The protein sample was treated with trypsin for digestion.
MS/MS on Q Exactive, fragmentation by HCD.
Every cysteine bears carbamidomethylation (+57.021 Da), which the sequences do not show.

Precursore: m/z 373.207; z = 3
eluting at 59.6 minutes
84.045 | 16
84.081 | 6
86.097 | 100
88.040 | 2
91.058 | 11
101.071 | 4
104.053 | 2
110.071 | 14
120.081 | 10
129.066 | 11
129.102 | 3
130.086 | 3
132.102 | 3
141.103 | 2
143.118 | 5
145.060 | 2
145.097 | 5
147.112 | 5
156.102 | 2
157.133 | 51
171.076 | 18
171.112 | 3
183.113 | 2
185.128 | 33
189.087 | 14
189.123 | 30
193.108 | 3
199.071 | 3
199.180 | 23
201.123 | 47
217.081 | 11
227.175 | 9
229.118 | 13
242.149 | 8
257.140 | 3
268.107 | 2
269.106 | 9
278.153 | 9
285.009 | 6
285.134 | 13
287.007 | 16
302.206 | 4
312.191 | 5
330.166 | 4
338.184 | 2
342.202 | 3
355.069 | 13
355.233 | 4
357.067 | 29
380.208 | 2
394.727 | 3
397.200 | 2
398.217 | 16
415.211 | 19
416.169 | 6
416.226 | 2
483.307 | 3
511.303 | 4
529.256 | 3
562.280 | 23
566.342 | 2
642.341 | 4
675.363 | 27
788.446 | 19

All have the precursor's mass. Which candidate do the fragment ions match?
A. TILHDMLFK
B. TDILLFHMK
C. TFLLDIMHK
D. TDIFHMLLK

B. Count of matched b and y ions: 1 for A, 10 for B, 2 for C and 5 for D.

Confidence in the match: 99%
Explained peaks: 147.112 y1 | 278.153 y2 | 415.211 y3 | 562.280 y4 | 675.363 y5 | 338.184 y5++ | 788.446 y6 | 394.727 y6++ | 217.081 b2 | 330.166 b3 | 129.102 y1-H2O | 130.086 y1-NH3 | 397.200 y3-H2O | 199.071 b2-H2O | 189.087 a2 | 342.202 internal DIL | 398.217 internal LFH | 511.303 internal LLFH | 529.256 internal LFHM | 84.081 imm(K-NH3) | 86.097 imm(L/I) | 88.040 imm(D) | 104.053 imm(M) | 110.071 imm(H) | 120.081 imm(F)